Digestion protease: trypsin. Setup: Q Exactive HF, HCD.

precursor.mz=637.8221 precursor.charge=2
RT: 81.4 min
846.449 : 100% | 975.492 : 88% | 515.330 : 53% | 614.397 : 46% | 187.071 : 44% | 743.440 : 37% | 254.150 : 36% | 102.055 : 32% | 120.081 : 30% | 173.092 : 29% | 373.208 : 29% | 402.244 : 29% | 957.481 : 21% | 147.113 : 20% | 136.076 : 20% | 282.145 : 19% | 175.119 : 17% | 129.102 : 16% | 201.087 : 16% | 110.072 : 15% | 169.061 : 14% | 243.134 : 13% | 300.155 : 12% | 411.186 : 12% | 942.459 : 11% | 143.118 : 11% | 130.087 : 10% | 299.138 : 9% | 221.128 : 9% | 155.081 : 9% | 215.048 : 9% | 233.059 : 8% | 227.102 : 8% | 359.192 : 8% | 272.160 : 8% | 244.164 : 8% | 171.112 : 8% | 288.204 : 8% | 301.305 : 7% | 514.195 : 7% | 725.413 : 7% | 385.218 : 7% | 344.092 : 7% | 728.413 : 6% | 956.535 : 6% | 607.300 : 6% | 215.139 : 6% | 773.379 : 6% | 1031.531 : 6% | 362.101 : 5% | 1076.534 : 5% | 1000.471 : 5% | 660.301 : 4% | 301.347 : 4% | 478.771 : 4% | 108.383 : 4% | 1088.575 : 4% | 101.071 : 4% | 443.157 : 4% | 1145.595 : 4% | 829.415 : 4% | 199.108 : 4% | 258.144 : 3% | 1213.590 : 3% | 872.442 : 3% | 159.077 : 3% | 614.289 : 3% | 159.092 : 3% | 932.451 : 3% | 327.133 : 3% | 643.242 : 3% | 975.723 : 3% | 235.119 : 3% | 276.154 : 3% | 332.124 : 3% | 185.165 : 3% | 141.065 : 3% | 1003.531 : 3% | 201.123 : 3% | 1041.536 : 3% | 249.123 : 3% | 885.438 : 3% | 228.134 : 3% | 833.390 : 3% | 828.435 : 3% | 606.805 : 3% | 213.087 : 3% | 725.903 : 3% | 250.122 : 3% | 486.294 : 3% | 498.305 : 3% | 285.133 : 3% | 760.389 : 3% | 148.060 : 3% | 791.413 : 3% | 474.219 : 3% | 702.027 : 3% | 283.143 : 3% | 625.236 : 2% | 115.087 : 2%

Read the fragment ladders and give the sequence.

The precursor m/z of 637.8221 at charge 2+ translates to a neutral mass of 1273.630 Da.

y fragments, read from the C-terminus, starting with one water and one proton (19.018):
y1 175.119: +156.101 = R
y2 288.204: +113.085 = L/I
y3 402.244: +114.040 = N
y4 515.330: +113.086 = L/I
y5 614.397: +99.067 = V
y6 743.440: +129.043 = E
y7 846.449: +103.009 = C
y8 975.492: +129.043 = E
y9 1088.575: +113.083 = L/I
y10 1145.595: +57.020 = G
Last y ion to whole peptide (MH+): 129.04 = E

Stepping through the b ions from the N-terminus, beginning from a proton (1.007):
b ion 187.071: +186.064 = possibly W, or A + D, or E + G
b ion 300.155: +113.084 = L/I

The peptide matched here is EGIECEVINLR; its mass is calculated as 1273.634 Da. Caveat: nothing in these steps tells L from I.

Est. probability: 0.99
Peaks accounted for:
m/z 846.449: y7
m/z 975.492: y8
m/z 515.330: y4
m/z 614.397: y5
m/z 187.071: b2
m/z 743.440: y6
m/z 102.055: a1
m/z 402.244: y3
m/z 957.481: y8-H2O
m/z 282.145: b3-H2O
m/z 175.119: y1
m/z 169.061: b2-H2O
m/z 243.134: internal-IE
m/z 300.155: b3
m/z 411.186: b4-H2O
m/z 143.118: internal-GI-CO
m/z 215.048: internal-EC-H2O
m/z 233.059: internal-EC
m/z 272.160: a3
m/z 171.112: internal-GI
m/z 288.204: y2
m/z 514.195: b5-H2O
m/z 385.218: y3-NH3
m/z 344.092: internal-ECE-H2O
m/z 215.139: internal-IE-CO
m/z 362.101: internal-ECE
m/z 1088.575: y9
m/z 1145.595: y10
m/z 829.415: y7-NH3
m/z 159.077: a2
m/z 643.242: b6-H2O
m/z 332.124: internal-CEV
m/z 228.134: internal-IN
m/z 828.435: y7-H2O
m/z 498.305: y4-NH3